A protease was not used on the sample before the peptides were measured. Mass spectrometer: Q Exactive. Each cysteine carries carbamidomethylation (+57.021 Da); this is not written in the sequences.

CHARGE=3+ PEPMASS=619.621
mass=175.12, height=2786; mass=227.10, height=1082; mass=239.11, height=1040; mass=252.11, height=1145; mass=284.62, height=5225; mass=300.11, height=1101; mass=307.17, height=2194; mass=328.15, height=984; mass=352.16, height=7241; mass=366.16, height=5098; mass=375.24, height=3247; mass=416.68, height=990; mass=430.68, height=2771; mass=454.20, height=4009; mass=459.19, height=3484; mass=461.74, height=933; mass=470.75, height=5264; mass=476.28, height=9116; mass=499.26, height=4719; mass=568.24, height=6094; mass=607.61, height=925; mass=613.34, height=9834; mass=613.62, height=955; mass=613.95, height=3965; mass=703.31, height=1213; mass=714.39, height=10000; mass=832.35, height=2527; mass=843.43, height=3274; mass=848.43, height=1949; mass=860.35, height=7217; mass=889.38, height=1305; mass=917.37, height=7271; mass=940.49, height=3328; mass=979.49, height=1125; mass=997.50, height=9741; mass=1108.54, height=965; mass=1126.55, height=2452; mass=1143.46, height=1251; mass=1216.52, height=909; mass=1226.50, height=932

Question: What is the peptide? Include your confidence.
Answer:
- CRHNYEGPETHTSLR - very strong

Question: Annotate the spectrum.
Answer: 175.12 y1 +R, 375.24 y3 +SL, 476.28 y4 +T, 613.34 y5 +H, 307.17 y5^2+, 714.39 y6 +T, 843.43 y7 +E, 940.49 y8 +P, 470.75 y8^2+, 997.50 y9 +G, 499.26 y9^2+, 1126.55 y10 +E, 454.20 b3 +CRH, 568.24 b4 +N, 284.62 b4^2+, 366.16 b5^2+ +Y, 860.35 b6 +E, 430.68 b6^2+, 917.37 b7 +G, 459.19 b7^2+, 1143.46 b9 +PE, 461.74 y8-H2O^2+, 979.49 y9-H2O, 1108.54 y10-H2O, 300.11 b2-NH3, 1226.50 b10-H2O, 832.35 a6, 889.38 a7, 613.62 precursor-H2O^3+, 613.95 precursor-NH3^3+, 227.10 internal PE, 239.11 internal TH, 252.11 internal HN, 328.15 internal PET